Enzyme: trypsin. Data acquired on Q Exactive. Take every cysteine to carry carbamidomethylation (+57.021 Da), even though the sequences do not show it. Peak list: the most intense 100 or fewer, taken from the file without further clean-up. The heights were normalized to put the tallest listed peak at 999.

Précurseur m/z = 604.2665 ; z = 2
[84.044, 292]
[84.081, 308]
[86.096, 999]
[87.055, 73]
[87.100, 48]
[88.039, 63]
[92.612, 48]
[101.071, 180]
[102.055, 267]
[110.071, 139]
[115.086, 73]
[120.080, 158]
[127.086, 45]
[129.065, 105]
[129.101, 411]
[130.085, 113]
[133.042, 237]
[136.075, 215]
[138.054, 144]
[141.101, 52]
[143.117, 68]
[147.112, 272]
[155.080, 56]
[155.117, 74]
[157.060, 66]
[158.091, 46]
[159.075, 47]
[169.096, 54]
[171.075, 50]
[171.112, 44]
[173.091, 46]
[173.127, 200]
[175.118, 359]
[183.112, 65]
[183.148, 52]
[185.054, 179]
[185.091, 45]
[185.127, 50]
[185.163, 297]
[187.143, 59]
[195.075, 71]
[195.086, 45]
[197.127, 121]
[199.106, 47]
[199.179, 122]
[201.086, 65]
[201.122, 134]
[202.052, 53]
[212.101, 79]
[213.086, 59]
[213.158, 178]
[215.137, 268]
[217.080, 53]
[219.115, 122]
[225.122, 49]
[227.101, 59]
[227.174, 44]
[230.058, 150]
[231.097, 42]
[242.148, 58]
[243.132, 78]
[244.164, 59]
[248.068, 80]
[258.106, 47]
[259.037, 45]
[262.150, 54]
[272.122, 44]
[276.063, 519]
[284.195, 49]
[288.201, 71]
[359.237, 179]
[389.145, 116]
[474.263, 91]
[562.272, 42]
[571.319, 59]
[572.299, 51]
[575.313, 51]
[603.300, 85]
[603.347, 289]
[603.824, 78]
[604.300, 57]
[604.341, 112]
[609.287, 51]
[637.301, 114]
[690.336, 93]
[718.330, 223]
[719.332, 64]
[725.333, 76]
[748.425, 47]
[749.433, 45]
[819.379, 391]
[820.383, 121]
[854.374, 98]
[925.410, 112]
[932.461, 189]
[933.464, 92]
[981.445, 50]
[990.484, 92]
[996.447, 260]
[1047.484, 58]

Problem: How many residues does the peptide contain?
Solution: It contains 10 residues.

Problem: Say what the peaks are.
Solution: y1 at 175.118, y2 at 288.201, y3 at 359.237, y4 at 474.263, y6 at 718.330, y7 at 819.379, y8 at 932.461, y9 at 1047.484, b2 at 276.063, b3 at 389.145, y1-NH3 at 158.091, a1 at 133.042, a2 at 248.068, imm. E-H2O at 84.044, imm. L/I at 86.096, imm. D at 88.039, imm. E at 102.055, imm. L/I isotope at 87.100, y6 isotope at 719.332, y7 isotope at 820.383, y8 isotope at 933.464

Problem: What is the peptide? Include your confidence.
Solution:
- CDLTDEDAIR | secure, 99%

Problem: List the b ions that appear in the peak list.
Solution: b2 and b3.

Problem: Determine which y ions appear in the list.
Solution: y1, y2, y3, y4, y6, y7, y8 and y9.

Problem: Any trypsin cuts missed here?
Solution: It has none.